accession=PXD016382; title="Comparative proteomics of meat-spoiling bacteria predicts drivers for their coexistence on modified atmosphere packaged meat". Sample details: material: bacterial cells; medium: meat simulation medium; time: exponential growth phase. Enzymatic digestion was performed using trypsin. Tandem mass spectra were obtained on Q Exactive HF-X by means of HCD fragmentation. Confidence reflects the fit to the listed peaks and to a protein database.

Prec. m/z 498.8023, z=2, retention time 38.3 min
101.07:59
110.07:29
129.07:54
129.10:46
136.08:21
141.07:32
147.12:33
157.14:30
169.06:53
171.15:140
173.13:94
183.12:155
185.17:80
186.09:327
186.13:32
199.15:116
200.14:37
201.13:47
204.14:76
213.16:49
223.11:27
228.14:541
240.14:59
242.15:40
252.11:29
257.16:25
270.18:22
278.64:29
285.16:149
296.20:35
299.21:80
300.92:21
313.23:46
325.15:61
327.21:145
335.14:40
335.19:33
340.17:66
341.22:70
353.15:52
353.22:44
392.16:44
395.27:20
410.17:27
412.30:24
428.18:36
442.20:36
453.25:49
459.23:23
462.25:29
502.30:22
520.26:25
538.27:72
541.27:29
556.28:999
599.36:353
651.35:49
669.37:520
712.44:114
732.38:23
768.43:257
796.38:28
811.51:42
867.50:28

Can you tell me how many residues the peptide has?
The peptide is 9 residues long.

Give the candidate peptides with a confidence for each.
ANVLPNQLK (99%)

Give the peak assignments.
y1 +K: 147.12
y4 +NQL: 502.30
y5 +P: 599.36
y6 +L: 712.44
y7 +V: 811.51
b2 +AN: 186.09
b3 +V: 285.16
y1-H2O: 129.10
b2-NH3: 169.06
a3: 257.16
imm. Q: 101.07

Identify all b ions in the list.
b2 and b3.